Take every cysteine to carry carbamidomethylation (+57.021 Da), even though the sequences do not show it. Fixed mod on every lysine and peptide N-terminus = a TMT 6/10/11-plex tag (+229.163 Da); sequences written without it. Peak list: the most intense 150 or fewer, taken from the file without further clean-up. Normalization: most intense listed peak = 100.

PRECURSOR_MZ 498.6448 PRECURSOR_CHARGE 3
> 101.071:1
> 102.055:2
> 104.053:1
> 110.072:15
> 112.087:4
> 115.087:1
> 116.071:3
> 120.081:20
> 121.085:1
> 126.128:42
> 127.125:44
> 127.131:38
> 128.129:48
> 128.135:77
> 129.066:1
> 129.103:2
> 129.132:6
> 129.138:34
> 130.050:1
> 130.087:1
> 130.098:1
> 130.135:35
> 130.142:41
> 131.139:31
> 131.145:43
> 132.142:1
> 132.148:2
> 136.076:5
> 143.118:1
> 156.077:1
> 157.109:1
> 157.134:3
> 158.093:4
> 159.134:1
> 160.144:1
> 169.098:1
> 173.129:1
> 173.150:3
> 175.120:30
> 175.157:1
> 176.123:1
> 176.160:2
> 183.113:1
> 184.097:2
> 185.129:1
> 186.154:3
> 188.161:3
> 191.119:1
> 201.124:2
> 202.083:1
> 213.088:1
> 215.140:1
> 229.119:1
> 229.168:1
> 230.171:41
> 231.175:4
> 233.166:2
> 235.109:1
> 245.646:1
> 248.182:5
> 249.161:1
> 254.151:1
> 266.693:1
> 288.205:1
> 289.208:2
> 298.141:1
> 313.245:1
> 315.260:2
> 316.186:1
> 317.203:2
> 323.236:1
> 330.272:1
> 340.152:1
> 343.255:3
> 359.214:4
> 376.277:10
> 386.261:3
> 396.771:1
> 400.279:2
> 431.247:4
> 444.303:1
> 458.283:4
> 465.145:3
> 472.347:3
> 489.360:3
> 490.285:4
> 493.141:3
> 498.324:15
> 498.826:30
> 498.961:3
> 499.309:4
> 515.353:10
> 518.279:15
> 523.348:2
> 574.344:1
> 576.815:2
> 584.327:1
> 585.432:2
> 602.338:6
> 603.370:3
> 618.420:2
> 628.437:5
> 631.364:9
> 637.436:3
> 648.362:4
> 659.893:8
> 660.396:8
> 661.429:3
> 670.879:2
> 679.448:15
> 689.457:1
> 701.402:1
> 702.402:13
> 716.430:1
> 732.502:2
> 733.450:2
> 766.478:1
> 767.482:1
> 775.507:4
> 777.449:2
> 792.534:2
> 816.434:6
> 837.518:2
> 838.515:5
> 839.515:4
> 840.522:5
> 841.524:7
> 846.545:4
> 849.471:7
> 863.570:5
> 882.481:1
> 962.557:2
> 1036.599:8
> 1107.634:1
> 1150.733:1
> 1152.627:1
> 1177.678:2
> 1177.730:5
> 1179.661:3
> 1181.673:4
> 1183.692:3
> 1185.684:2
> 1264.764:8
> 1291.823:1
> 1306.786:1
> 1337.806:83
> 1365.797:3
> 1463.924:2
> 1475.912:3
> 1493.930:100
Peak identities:
175.12	y1 +R
266.69	y2++ +K
323.24	y3++ +I
792.53	y4 +F
396.77	y4++
863.57	y5 +A
1177.73	y8 +NSL
317.20	b1 +S
431.25	b2 +N
518.28	b3 +S
631.36	b4 +L
702.40	b5 +A
849.47	b6 +F
962.56	b7 +I
157.11	y1-H2O
158.09	y1-NH3
515.35	y2-NH3
628.44	y3-NH3
775.51	y4-NH3
846.55	y5-NH3
289.21	a1
490.29	a3
603.37	a4
1493.93	prec
618.42	int(FIK)
689.46	int(AFIK)
112.09	imm R-NH3
120.08	imm F
230.17	cleaved tag
126.13	reporter ion
127.13	reporter ion
127.13	reporter ion
128.13	reporter ion
128.14	reporter ion
129.13	reporter ion
129.14	reporter ion
130.14	reporter ion
130.14	reporter ion
131.14	reporter ion
131.15	reporter ion
121.09	imm F 13C
132.14	reporter ion 13C
132.15	reporter ion 13C
176.12	y1 13C
231.18	cleaved tag 13C
Matches:
1. SNSLAFIKR (99%)
Formula: C62[13C]8H118N16[15N]2O17
Monoisotopic mass: 1492.9131 Da
Intensity explained: 65%
Backbone bonds with an ion: 8 of 8
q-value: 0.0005
Observed mass: 1492.913 Da

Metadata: Sampled organism(s): Homo sapiens. Experimental condition: material: esophageal biopsy; multiplexed: Barrett's esophagus, paired adjacent normal and non-Barrett's control biopsies. The enzyme used for digestion was trypsin. These spectra were measured on Q Exactive HF-X. Charge deconvolution was applied to those fragments whose charge was readable.